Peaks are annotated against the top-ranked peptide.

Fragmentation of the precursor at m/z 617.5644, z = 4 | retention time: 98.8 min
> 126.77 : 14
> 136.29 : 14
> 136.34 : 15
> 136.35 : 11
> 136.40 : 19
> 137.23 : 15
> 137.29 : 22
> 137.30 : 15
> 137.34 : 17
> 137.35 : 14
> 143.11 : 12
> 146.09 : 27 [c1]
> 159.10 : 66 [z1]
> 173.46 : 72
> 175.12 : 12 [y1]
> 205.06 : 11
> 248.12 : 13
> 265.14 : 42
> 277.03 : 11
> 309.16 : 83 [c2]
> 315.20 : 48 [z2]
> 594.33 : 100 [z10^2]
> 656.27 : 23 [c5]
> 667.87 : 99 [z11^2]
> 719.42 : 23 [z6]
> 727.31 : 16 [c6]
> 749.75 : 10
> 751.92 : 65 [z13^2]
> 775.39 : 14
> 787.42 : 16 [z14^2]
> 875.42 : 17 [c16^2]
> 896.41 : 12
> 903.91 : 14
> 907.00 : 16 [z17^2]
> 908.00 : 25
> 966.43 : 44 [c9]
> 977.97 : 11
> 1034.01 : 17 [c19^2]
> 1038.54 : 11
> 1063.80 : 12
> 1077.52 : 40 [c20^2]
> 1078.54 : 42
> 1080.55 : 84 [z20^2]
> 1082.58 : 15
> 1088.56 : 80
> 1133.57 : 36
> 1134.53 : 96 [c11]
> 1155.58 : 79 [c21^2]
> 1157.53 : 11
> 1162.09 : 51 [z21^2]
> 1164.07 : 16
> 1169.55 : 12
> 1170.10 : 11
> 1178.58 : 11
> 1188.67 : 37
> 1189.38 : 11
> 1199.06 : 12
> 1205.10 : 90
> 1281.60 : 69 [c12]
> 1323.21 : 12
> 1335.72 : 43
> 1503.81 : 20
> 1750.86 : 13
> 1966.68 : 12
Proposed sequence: QYSMEAAPAAPFRPSQGFLSRR (0.99)
Elemental formula: C109H167N33O31S
Monoisotopic mass: 2466.2226 Da
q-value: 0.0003
From protein: Ras/Rap GTPase-activating protein SynGAP (Syngap1, F6SEU4)
Protein positions: 115-136
Species: Mus musculus
Order taken from the database: S3-E5, A7-P8, A10-P11, R13-Q16, G17-L19

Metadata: The biological material was derived from Mus musculus. Experimental condition: run type: fraction series; strain: C57BL/6; material: cerebellum; extract: synaptosome fraction; treatment: DSSO cross-linking; fraction: SCX fraction 19. Proteolytic enzyme: trypsin. Note that the data were acquired on LTQ Orbitrap Elite with ETD fragmentation.